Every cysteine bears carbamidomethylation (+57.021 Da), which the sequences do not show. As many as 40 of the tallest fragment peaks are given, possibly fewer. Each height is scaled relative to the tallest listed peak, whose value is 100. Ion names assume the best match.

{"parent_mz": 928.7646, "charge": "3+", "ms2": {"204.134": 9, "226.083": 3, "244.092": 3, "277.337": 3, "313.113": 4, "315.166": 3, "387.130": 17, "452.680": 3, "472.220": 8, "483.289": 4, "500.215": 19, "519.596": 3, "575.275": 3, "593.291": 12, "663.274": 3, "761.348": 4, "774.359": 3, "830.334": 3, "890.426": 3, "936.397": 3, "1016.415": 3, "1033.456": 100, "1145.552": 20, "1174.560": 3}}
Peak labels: 204.134 = y(2), 226.083 = internal NE-H2O, 244.092 = internal NE, 315.166 = y(3)-H2O, 387.130 = b(3), 472.220 = a(4), 500.215 = b(4), 575.275 = y(5)-H2O, 593.291 = y(5), 663.274 = b(5), 936.397 = y(8), 1016.415 = y(9)-NH3, 1033.456 = y(9), 1145.552 = b(10)
ID: (fo)-GWDLYKPASVYNESLPDNNPYEGK (40%)

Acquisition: Material from Flavobacterium johnsoniae was analysed. Sample details: strain: CJ1827 (streptomycin-resistant derivative of ATCC 17061); material: cell lysate; medium: Casitone Yeast Extract (CYE); extract: anti-GFP co-immunoprecipitation after DSSO cross-linking. Proteins were subjected to digestion with trypsin. The mass spectrometer used for acquisition was Q Exactive Plus. Fragments with a clear isotope pattern were recalculated as singly charged ions.